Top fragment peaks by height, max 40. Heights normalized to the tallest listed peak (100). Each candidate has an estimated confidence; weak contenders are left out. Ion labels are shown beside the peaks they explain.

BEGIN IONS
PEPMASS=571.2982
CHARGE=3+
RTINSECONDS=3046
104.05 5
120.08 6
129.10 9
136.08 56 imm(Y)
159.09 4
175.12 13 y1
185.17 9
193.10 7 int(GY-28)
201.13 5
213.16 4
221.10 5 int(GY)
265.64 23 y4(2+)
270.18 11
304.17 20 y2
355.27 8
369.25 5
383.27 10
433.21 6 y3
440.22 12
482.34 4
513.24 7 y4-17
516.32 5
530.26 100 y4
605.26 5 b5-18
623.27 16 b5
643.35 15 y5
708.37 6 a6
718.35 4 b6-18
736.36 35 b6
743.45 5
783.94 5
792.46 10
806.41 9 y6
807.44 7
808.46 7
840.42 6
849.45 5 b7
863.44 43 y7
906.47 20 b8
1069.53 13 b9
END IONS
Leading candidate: KTDYDIIGYLPEER (prob. 99%)
Modifications: none; Chemical formula: C77H118N18O26; Calculated mass: 1710.8465 Da; Precursor mass error: +15.3 ppm; Intensity explained: 75%; Source protein: ABC transporter ATP-binding protein (RAK27_06875, A0AAW9K7X0); Species: Carnobacterium maltaromaticum; Residues the ladder does not order: K1-D5

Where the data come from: Experimental condition: material: bacterial cells; medium: meat simulation medium; time: exponential growth phase. The protease here was trypsin. Measured on Q Exactive HF-X (HCD).